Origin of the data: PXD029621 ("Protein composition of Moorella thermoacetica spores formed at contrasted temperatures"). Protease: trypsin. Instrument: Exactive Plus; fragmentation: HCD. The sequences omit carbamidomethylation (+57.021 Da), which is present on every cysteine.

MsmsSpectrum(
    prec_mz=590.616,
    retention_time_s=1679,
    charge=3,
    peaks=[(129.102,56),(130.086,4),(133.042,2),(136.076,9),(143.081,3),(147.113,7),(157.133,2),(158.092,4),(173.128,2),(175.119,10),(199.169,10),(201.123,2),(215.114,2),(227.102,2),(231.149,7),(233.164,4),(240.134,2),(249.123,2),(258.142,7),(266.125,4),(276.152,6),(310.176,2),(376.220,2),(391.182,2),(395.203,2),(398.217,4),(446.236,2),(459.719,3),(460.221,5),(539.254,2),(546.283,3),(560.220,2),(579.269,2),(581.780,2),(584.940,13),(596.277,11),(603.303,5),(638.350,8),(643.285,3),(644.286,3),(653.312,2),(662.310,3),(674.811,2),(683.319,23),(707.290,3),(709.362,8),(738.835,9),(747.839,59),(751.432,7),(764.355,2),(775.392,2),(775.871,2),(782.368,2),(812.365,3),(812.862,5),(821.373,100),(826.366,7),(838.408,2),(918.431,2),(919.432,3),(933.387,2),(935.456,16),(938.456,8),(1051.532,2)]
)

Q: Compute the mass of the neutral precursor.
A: From (m/z − 1.00728) × 3 we get 1768.826 Da.

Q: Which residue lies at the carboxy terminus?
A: The residue is arginine (R).

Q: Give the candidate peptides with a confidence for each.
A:
1) KFECNRPELGGSYGR, 99%

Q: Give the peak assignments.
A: 133.042 imm. C(cam); 136.076 imm. Y; 158.092 y1-NH3; 175.119 y1; 215.114 y2-NH3; 227.102 int PE; 395.203 y3; 459.719 y9-NH3^2; 539.254 y5; 546.283 y10^2; 560.220 int ECNR; 579.269 b9-NH3^2; 584.940 prec-NH3^3; 596.277 y6; 603.303 y11^2; 674.811 y12-NH3^2; 683.319 y12^2; 709.362 y7; 738.835 y13-H2O^2; 747.839 y13^2; 812.365 y14-H2O^2; 812.862 y14-NH3^2; 821.373 y14^2; 838.408 y8; 918.431 y9-NH3; 935.456 y9

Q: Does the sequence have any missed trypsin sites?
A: Total missed: 1 (after K1).

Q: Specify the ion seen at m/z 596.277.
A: The ion y6 accounts for m/z 596.277: the last 6 residues (GGSYGR), charge 1+.

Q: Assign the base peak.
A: m/z 821.373 is assigned as y14^2, that is, the last 14 residues (FECNRPELGGSYGR), charge 2+.

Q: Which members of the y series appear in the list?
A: y1, y3, y5, y6, y7, y8, y9, y10, y11, y12, y13 and y14.